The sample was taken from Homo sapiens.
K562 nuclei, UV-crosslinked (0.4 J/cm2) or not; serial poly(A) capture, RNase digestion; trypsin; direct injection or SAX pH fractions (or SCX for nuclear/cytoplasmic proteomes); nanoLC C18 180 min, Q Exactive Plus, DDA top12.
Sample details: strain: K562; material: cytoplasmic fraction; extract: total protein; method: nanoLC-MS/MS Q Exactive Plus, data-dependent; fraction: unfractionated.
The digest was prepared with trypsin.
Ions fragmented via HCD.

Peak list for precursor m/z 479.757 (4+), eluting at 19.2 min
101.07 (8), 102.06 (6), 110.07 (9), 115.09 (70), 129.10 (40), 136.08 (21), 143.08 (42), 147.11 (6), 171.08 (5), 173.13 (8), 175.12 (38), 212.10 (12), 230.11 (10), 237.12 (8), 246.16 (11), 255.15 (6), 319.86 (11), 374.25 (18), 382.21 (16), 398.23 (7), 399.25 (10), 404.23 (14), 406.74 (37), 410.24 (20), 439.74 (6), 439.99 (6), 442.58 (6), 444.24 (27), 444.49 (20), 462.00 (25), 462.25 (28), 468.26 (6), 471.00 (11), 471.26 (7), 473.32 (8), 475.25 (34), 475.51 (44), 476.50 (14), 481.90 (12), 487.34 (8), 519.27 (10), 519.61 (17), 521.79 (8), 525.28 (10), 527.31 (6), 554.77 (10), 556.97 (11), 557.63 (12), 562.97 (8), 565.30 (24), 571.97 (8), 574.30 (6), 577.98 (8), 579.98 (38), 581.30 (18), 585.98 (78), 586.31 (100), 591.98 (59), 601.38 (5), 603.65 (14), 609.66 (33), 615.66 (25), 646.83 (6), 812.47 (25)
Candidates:
1) AASLTEDRDRGRDAVKR	very high
Explained intensity: 43%
Taxon: Homo sapiens
Fragment matches:
101.07 8 ?
102.06 6 immonium E
110.07 9 ?
115.09 70 a2+
129.10 40 ?
136.08 21 ?
143.08 42 b2+
147.11 6 ?
171.08 5 ?
173.13 8 ?
175.12 38 y1+
212.10 12 b3-H2O+
230.11 10 b3+
237.12 8 ?
246.16 11 ?
255.15 6 ?
319.86 11 y8+++
374.25 18 ?
382.21 16 ?
398.23 7 ?
399.25 10 ?
404.23 14 ?
406.74 37 ?
410.24 20 y10+++
439.74 6 ?
439.99 6 ?
442.58 6 ?
444.24 27 y15++++
444.49 20 y15++++ M+1
462.00 25 y16++++
462.25 28 y16++++ M+1
468.26 6 ?
471.00 11 ?
471.26 7 ?
473.32 8 y4+
475.25 34 prec-H2O++++
475.51 44 prec-NH3++++
476.50 14 ?
481.90 12 b13+++
487.34 8 ?
519.27 10 ?
519.61 17 ?
521.79 8 ?
525.28 10 y13+++
527.31 6 ?
554.77 10 ?
556.97 11 ?
557.63 12 ?
562.97 8 y14+++
565.30 24 ?
571.97 8 ?
574.30 6 ?
577.98 8 ?
579.98 38 ?
581.30 18 b16+++
585.98 78 ?
586.31 100 ?
591.98 59 y15+++
601.38 5 ?
603.65 14 ?
609.66 33 ?
615.66 25 y16+++
646.83 6 ?
812.47 25 ?